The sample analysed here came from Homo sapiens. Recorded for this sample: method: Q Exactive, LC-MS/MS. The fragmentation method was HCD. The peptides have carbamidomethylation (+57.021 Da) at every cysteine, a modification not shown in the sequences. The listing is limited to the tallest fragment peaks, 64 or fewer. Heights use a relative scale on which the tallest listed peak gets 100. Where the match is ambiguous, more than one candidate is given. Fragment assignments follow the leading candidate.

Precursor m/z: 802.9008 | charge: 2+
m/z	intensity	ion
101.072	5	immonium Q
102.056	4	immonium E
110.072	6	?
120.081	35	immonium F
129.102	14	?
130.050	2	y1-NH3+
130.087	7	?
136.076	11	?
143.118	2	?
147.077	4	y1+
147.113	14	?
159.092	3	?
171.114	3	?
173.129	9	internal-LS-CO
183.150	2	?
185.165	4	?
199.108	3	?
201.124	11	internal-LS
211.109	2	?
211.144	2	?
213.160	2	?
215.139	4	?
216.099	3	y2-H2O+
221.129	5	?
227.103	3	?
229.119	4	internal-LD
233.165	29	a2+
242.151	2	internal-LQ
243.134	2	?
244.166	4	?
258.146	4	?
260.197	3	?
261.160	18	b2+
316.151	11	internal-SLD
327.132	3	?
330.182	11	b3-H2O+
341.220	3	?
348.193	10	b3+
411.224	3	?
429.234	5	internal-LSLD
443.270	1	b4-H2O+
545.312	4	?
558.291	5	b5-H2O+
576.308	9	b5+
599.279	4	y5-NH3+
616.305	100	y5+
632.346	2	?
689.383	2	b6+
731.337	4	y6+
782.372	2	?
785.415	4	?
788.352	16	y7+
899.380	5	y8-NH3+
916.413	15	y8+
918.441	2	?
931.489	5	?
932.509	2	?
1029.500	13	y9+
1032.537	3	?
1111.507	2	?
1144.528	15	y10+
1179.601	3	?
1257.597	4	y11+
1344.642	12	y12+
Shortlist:
1. FLSLDLQGDPRESQ	0.99
Calculated mass: 1603.7842 Da
Matched intensity: 73%
Cleavages seen: 9 of 13
Source protein: Liver carboxylesterase 1 (CES1, P23141)
Residues: 303-316
Organism: Homo sapiens
Precursor neutral mass: 1603.787 Da